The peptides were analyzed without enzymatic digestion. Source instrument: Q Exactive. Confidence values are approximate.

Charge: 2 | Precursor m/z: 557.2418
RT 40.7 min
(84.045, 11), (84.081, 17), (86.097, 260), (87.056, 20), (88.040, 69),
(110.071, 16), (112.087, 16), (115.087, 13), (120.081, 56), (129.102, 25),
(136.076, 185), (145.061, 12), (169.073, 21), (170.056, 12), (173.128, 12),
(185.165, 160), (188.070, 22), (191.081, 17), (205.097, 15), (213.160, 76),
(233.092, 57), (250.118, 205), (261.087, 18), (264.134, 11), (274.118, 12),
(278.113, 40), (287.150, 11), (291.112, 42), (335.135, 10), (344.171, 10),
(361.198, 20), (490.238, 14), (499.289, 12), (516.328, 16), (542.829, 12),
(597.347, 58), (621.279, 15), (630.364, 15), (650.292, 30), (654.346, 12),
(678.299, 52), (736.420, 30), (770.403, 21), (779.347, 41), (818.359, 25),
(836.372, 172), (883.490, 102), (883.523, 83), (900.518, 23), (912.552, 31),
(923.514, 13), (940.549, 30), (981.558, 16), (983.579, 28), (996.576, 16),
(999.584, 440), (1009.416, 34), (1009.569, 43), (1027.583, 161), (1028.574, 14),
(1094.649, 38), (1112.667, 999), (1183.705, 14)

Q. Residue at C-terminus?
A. Tryptophan, i.e. W.

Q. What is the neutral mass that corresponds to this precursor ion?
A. Take the m/z, subtract 1.00728, multiply what remains by 2, and you get 1112.469 Da.

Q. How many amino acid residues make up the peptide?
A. Its length is 9 residues.

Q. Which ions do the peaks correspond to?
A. 84.045 is immonium E-H2O | 87.056 is a1 | 112.087 is immonium R-NH3 | 136.076 is immonium Y | 205.097 is y1 | 250.118 is a2 | 261.087 is b2-NH3 | 278.113 is b2 | 335.135 is b3 | 344.171 is y2-NH3 | 361.198 is y2 | 490.238 is y3 | 621.279 is y4 | 678.299 is y5 | 779.347 is y6 | 818.359 is y7-H2O | 836.372 is y7

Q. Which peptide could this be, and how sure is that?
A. NYGTGMERW (secure)